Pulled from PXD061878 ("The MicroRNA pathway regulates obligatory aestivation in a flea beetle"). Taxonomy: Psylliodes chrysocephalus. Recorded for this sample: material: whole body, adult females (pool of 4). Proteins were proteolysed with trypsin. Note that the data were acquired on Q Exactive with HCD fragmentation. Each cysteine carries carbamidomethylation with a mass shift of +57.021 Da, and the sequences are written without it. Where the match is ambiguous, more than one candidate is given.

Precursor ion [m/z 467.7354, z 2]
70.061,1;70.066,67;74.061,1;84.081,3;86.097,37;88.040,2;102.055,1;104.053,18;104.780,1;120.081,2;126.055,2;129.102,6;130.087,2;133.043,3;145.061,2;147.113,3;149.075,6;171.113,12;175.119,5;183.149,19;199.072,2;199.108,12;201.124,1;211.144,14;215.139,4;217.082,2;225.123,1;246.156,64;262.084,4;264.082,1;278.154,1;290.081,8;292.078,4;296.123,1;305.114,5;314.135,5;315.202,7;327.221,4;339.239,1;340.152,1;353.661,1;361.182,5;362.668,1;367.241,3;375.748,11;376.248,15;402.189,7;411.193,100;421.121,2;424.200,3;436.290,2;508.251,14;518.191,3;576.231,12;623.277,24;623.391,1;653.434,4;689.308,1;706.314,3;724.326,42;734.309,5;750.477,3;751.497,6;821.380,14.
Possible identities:
1. LPTDFDAR | high
Monoisotopic mass: 933.4556 Da; Precursor error: +0.7 ppm; Bond coverage: 7 of 7; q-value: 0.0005; Species: Psylliodes chrysocephalus; Observed mass: 933.456 Da; Residues the ladder does not order: none
Fragment assignments: 70.07 -> Imm-P | 74.06 -> Imm-T | 86.10 -> Imm-L/I | 88.04 -> Imm-D | 120.08 -> Imm-F | 171.11 -> internal PT-CO | 175.12 -> y1 | 183.15 -> a2 | 199.07 -> internal TD-H2O | 199.11 -> internal PT | 211.14 -> b2 | 217.08 -> internal TD | 246.16 -> y2 | 296.12 -> internal PTD-H2O | 314.14 -> internal PTD | 353.66 -> y6-H2O(2+) | 361.18 -> y3 | 362.67 -> y6(2+) | 402.19 -> y7-H2O(2+) | 411.19 -> y7(2+) | 508.25 -> y4 | 576.23 -> internal PTDFD | 623.28 -> y5 | 689.31 -> b6 | 706.31 -> y6-H2O | 724.33 -> y6 | 821.38 -> y7